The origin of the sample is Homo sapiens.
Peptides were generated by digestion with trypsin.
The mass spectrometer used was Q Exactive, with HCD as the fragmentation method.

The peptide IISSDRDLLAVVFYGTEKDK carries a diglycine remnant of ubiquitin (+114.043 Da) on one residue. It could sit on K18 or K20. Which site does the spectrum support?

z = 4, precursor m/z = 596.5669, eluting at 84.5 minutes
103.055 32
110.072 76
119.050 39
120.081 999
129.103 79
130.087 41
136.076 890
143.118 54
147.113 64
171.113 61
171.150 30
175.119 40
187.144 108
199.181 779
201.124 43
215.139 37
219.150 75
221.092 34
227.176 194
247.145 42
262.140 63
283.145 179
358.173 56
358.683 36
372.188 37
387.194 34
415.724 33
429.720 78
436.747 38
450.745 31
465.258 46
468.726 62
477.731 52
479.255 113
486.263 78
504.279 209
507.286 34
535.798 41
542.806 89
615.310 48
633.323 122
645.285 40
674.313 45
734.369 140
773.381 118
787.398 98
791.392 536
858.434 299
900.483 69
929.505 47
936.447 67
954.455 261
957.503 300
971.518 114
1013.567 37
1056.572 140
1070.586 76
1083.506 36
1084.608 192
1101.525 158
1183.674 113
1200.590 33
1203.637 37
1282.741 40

It is on K18, making the peptide IISSDRDLLAVVFYGTEK(+114.04)DK. It is K18, and not K20, that fits y1 at 147.113 and y2 at 262.140.

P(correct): 99%
Peak assignments: {"120.081": "immonium F", "136.076": "immonium Y", "199.181": "a2", "791.392": "y6", "954.455": "y7", "504.279": "y3", "227.176": "b2", "1084.608": "b10", "1101.525": "y8", "734.369": "y5", "633.323": "y4", "773.381": "y6-H2O", "1183.674": "b11", "787.398": "b7", "542.806": "b10(2+)", "129.103": "y1-H2O", "486.263": "y3-H2O", "219.150": "internal-VF-CO", "900.483": "b8", "936.447": "y7-H2O", "147.113": "y1", "262.140": "y2", "468.726": "y7-H2O(2+)", "171.113": "internal-AV", "358.173": "internal-K(+114.04)D", "143.118": "internal-AV-CO", "477.731": "y7(2+)", "615.310": "y4-H2O", "201.124": "internal-IS", "247.145": "internal-VF", "130.087": "y1-NH3", "1282.741": "b12", "372.188": "internal-EK(+114.04)", "1013.567": "b9", "1083.506": "y8-H2O", "358.683": "y5-H2O(2+)", "387.194": "y6-H2O(2+)", "221.092": "internal-YG", "507.286": "b9(2+)", "1200.590": "y9", "450.745": "b8(2+)"}